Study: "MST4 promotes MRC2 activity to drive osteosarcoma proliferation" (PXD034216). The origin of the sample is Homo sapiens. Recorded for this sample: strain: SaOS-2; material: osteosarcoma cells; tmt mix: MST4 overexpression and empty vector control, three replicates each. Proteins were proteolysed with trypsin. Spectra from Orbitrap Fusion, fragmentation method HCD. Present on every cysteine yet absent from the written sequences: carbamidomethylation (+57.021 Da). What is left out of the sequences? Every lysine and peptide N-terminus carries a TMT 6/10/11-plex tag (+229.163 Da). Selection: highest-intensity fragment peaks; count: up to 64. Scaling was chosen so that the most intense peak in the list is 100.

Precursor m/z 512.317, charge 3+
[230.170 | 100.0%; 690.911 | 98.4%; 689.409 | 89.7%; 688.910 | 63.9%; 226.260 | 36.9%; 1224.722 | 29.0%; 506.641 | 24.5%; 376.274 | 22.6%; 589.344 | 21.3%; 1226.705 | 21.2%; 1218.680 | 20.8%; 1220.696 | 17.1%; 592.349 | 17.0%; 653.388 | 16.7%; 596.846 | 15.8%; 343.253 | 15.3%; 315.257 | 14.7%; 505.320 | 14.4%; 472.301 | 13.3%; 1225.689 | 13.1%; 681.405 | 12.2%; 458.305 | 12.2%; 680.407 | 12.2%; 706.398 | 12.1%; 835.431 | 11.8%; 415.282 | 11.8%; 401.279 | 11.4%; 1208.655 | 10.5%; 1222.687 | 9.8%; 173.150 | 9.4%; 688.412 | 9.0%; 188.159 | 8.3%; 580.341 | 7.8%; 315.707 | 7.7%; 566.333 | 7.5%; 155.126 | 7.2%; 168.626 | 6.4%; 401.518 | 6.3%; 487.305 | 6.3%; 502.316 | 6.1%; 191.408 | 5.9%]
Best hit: IKENSEK
Conf.: confident, 99%
Also possible: none found
Elemental formula: C59[13C]12H122N13[15N]3O20
Theoretical neutral mass: 1533.9335 Da
Intensity explained: 34%
Bonds covered: 6 of 6
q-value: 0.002
From protein: 26S proteasome regulatory subunit 6A (PSMC3, P17980)
Residues: 73-79
Species: Homo sapiens
Annotation: y1+ 376.274 | y2+ 505.320 | y3+ 592.349 | y4+ 706.398 | y5+ 835.431 | y6++ 596.846 | b1+ 343.253 | b3++ 415.282 | b4++ 472.301 | b6++ 580.341 | y2-H2O+ 487.305 | a1+ 315.257 | parent-NH3+++ 506.641 | cleaved tag 230.170